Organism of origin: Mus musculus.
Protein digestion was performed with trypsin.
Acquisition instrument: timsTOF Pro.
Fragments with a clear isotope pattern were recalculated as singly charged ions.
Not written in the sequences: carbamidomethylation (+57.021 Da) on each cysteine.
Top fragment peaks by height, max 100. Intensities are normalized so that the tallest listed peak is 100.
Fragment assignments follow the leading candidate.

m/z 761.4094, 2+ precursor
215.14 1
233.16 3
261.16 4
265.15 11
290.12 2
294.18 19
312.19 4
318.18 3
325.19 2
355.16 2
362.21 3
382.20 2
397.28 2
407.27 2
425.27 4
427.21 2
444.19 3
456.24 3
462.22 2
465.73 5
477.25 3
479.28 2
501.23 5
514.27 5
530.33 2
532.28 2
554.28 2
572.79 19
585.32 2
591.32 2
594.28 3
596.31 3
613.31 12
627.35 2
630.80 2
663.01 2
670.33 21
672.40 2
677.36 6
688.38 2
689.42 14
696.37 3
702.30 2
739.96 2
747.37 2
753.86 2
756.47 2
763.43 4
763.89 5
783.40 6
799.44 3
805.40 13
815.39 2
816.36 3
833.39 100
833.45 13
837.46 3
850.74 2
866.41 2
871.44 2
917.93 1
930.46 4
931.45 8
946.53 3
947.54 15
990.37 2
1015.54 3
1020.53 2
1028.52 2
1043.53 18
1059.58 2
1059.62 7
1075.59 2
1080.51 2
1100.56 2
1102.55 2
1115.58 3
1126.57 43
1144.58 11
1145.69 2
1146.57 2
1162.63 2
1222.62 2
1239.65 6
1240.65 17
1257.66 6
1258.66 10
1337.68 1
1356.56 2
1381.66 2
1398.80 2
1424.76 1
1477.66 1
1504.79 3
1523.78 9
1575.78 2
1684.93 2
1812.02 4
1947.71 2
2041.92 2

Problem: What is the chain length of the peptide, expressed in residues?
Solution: 13 residues long.

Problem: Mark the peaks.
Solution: IT internal 215.14, FI-CO internal 233.16, FI internal 261.16, y2 265.15, PIT-H2O internal 294.18, PIT internal 312.19, FIG internal 318.18, TLF internal 362.21, PITL internal 425.27, b8^2 465.73, b10^2 572.79, a5 585.32, b5 613.31, b6 670.33, y6 689.42, a7 805.40, b7-H2O 815.39, b7-NH3 816.36, b7 833.39, a9 1015.54, b9 1043.53, b10-H2O 1126.57, b10 1144.58, b11-H2O 1239.65, b11 1257.66

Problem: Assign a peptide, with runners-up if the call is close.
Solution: HSQFIGYPITLFV
Confidence: near certain, 99%

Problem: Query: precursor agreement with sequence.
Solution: Compared with the calculated m/z (761.4087), the error amounts to +1.0 ppm.

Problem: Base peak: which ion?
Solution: m/z 833.39 is identified as b7, representing the first 7 residues (HSQFIGY), charge 1+.

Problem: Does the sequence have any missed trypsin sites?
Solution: No missed sites.

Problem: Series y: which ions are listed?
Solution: y2 and y6.